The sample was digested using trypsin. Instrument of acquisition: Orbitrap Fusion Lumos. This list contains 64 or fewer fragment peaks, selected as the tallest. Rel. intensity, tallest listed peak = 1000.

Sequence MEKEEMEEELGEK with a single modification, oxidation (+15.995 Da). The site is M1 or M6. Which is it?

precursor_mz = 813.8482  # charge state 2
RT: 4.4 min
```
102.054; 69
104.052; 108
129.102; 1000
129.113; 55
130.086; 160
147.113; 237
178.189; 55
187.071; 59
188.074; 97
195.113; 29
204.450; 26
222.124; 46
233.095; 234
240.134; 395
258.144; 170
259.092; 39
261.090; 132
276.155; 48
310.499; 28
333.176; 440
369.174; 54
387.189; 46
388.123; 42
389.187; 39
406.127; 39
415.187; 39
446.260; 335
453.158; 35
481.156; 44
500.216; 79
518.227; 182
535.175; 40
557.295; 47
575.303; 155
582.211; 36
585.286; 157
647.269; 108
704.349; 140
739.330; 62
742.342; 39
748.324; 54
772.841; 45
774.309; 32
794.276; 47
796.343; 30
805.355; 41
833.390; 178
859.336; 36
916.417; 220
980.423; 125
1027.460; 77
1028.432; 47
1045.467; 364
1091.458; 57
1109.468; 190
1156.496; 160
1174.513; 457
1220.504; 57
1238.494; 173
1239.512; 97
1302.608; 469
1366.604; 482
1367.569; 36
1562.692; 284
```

b4 at 518.227, y9 at 1109.468 and y11 at 1366.604 will fit M6 but will not fit M1. MEKEEM[+15.9949]EEELGEK, with M6 as the site.

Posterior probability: 0.99
Annotation: 102.054 -> E immonium; 104.052 -> M immonium; 129.102 -> y1-H2O; 130.086 -> y1-NH3; 147.113 -> y1; 187.071 -> internal-GE; 233.095 -> a2; 258.144 -> y2-H2O; 259.092 -> internal-EE; 261.090 -> b2; 276.155 -> y2; 333.176 -> y3; 369.174 -> internal-EKE-H2O; 387.189 -> internal-EKE; 389.187 -> b3; 406.127 -> internal-EEM[+15.9949]; 446.260 -> y4; 500.216 -> b4-H2O; 518.227 -> b4; 557.295 -> y5-H2O; 575.303 -> y5; 582.211 -> b9-H2O 2+; 647.269 -> b5; 704.349 -> y6; 748.324 -> y12 2+; 833.390 -> y7; 980.423 -> y8; 1045.467 -> y9-CH4SO; 1091.458 -> y9-H2O; 1109.468 -> y9; 1174.513 -> y10-CH4SO; 1220.504 -> y10-H2O; 1302.608 -> y11-CH4SO; 1366.604 -> y11